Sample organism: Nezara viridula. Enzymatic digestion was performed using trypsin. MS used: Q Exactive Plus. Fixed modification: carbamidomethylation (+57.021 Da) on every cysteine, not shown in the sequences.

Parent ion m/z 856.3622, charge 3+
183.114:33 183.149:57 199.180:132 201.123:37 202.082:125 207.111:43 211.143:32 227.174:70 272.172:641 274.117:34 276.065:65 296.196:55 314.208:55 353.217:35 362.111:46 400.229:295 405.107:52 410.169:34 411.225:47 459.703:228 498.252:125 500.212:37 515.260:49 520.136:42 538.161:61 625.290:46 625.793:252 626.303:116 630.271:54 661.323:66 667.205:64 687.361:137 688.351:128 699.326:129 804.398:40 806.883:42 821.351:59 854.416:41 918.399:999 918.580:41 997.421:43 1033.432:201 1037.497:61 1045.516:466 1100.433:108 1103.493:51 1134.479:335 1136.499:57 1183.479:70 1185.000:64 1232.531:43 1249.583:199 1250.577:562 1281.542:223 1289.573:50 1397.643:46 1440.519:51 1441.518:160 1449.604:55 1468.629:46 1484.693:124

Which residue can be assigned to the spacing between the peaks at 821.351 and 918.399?
That is a gap of 97.048, so it matches proline (P) (residue mass 97.053).

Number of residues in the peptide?
Peptide length = 21 residues.

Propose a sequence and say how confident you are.
NSCDLTAHNSWFTDPCYSTYK (very high)

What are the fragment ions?
411.23 y3, 498.25 y4, 661.32 y5, 821.35 y6, 918.40 y7, 459.70 y7^2, 1033.43 y8, 1134.48 y9, 1281.54 y10, 1103.49 y18^2, 1183.48 y19^2, 202.08 b2, 362.11 b3, 1100.43 b10, 1449.60 y11-H2O

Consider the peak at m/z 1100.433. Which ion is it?
m/z 1100.433 is identified as b10, representing the first 10 residues (NSCDLTAHNS), charge 1+.

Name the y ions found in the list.
y3, y4, y5, y6, y7, y8, y9, y10, y18 and y19.

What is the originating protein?
SUEL-type lectin domain-containing protein (NEZAVI_LOCUS4999, A0A9P0EDJ1), residues 100 to 120.